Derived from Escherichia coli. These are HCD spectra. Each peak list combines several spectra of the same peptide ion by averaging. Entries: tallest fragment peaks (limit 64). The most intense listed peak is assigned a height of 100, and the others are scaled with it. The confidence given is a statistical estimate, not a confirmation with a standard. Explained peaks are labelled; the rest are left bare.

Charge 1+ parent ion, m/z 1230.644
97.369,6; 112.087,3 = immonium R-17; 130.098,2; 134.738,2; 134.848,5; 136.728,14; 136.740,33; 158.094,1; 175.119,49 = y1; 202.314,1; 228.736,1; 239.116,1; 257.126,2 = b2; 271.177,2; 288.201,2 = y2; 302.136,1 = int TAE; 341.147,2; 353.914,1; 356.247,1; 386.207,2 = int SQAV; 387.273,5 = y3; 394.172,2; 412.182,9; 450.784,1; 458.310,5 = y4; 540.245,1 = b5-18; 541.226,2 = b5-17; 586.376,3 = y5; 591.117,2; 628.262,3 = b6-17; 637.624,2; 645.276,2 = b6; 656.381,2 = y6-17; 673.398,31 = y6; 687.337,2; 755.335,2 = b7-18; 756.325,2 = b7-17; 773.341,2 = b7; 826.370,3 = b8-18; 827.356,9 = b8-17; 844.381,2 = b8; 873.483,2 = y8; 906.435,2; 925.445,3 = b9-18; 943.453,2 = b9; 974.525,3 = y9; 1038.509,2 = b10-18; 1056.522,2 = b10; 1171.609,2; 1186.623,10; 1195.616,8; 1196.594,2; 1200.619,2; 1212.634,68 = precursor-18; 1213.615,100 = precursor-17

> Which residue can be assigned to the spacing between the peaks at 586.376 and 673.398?
Difference 87.022, in line with serine (S) (residue mass 87.032).

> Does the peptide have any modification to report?
No reportable modification.

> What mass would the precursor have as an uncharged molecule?
In daltons, 1229.637, from (m/z − 1.00728) × 1.

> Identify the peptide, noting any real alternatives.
{"QQTAESQAVIR": "99%"}